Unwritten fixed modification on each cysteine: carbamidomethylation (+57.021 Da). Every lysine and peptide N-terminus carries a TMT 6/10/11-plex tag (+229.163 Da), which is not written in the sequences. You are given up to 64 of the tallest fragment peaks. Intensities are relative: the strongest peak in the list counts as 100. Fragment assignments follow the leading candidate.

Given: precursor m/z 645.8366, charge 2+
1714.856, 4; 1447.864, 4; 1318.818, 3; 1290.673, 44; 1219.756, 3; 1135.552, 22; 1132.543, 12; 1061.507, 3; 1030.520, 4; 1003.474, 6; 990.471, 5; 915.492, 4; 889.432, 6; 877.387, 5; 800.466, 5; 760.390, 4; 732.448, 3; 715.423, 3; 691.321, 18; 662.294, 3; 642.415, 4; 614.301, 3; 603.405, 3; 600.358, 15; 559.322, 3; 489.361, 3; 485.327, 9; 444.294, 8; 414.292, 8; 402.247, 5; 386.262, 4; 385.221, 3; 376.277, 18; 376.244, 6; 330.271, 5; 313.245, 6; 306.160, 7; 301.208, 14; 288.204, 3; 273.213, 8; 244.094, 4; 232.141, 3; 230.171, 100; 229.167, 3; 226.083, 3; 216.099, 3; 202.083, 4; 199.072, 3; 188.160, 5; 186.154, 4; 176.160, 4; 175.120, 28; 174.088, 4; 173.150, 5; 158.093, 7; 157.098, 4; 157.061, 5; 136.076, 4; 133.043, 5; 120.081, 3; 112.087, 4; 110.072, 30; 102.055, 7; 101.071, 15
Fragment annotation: 175.120 (y1+), 288.204 (y2+), 402.247 (y3+), 691.321 (y5+), 877.387 (y7+), 990.471 (y8+), 301.208 (b1+), 414.292 (b2+), 485.327 (b3+), 600.358 (b4+), 760.390 (b5+), 889.432 (b6+), 1003.474 (b7+), 158.093 (y1-NH3+), 385.221 (y3-NH3+), 273.213 (a1+), 1290.673 (precursor+), 102.055 (imm. E), 112.087 (imm. R-NH3), 133.043 (imm. C(cam)), 230.171 (whole tag)
Suggested sequence: AIADCENIR (near certain, 99%)
Molecular formula: C50[13C]4H92N15[15N]O18S
Monoisotopic mass: 1289.6601 Da
Share of listed intensity explained: 55%
Backbone bonds with an ion: 8 of 8
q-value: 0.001
From protein: GrpE protein homolog 2, mitochondrial (GRPEL2, Q8TAA5)
Residues: 83-91
Protein's organism: Homo sapiens
Neutral mass: 1289.659 Da
Residues whose order the peaks leave open: none

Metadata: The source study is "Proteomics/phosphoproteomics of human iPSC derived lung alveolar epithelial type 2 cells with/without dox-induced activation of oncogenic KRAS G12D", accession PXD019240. The sample is from Homo sapiens. The sample: strain: iPSC line with NKX2-1 GFP and SFTPC tdTomato reporters; material: iPSC-derived alveolar epithelial type 2 cells; genotype: doxycycline-inducible KRAS G12D in AAVS1; extract: whole proteome; tmt mix: doxycycline vs vehicle. The proteins were cleaved with trypsin. Acquisition was done on Q Exactive HF-X. Note that fragments of known charge are reported as if singly charged.